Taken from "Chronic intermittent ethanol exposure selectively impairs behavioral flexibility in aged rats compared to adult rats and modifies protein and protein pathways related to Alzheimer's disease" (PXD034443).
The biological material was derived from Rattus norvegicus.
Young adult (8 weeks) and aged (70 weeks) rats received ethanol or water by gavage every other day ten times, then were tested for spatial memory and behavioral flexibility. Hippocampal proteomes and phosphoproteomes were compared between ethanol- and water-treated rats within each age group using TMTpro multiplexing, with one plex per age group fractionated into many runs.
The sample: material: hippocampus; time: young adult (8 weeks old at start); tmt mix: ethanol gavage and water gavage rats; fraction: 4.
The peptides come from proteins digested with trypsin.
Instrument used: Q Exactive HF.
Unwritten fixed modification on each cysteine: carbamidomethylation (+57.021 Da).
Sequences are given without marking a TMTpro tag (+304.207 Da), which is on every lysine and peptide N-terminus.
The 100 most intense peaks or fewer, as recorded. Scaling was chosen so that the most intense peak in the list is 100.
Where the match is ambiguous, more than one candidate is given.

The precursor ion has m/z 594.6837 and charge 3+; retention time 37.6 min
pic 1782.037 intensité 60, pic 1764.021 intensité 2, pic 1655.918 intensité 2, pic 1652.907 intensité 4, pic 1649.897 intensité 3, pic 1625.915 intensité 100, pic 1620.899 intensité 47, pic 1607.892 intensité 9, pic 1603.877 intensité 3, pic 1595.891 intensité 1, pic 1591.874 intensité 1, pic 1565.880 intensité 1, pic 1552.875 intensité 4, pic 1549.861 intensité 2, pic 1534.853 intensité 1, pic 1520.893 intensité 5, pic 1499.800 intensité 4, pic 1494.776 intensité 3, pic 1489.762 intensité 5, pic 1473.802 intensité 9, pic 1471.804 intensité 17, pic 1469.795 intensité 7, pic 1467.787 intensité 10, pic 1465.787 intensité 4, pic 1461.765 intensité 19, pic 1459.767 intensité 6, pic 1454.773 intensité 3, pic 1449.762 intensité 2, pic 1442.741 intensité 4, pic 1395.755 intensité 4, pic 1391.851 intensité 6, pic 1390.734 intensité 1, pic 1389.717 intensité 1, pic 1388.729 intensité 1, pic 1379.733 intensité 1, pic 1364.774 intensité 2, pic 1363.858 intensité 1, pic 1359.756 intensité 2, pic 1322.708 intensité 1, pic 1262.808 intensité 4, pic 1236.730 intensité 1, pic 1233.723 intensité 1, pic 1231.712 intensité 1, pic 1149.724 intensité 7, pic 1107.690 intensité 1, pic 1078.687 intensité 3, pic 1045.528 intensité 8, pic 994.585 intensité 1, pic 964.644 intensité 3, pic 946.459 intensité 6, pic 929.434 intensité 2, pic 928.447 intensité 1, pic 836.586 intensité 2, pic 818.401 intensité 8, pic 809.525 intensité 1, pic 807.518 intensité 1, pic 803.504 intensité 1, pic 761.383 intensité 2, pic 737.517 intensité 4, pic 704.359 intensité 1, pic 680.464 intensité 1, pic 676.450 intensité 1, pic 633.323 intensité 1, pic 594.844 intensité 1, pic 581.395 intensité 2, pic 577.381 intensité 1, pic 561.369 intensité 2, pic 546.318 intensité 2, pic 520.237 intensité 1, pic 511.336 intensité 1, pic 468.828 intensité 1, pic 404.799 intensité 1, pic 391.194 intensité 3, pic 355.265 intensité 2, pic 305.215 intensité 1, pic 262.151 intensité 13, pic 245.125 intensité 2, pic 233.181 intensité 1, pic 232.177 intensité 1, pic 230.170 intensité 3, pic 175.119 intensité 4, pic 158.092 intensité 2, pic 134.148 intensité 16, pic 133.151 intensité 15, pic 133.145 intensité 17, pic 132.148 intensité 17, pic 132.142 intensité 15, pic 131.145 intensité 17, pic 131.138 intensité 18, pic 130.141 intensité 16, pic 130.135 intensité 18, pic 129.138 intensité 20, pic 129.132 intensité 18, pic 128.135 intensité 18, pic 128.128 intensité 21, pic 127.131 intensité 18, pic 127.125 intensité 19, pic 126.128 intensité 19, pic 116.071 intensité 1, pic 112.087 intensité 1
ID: KVQGGALEESR [99%]
Calculated monoisotopic mass: 1781.0292 Da
Explained intensity: 58%
Backbone bonds with an ion: 10 of 10
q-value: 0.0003
Neutral mass: 1781.029 Da
Stretches of unproven order: none
Identified fragments: 112.087 -> immonium R-17 | 126.128 -> reporter ion | 127.125 -> reporter ion | 127.131 -> reporter ion | 128.128 -> reporter ion | 128.135 -> reporter ion | 129.132 -> reporter ion | 129.138 -> reporter ion | 130.135 -> reporter ion | 130.141 -> reporter ion | 131.138 -> reporter ion | 131.145 -> reporter ion | 132.142 -> reporter ion | 132.148 -> reporter ion | 133.145 -> reporter ion | 133.151 -> reporter ion | 134.148 -> reporter ion | 158.092 -> y1-17 | 175.119 -> y1 | 245.125 -> y2-17 | 262.151 -> y2 | 305.215 -> intact tag | 391.194 -> y3 | 511.336 -> b4^2 | 520.237 -> y4 | 633.323 -> y5 | 704.359 -> y6 | 737.517 -> b1 | 761.383 -> y7 | 818.401 -> y8 | 836.586 -> b2 | 928.447 -> y9-18 | 929.434 -> y9-17 | 946.459 -> y9 | 964.644 -> b3 | 1045.528 -> y10 | 1078.687 -> b5 | 1149.724 -> b6 | 1262.808 -> b7 | 1363.858 -> a8 | 1391.851 -> b8 | 1520.893 -> b9 | 1782.037 -> parent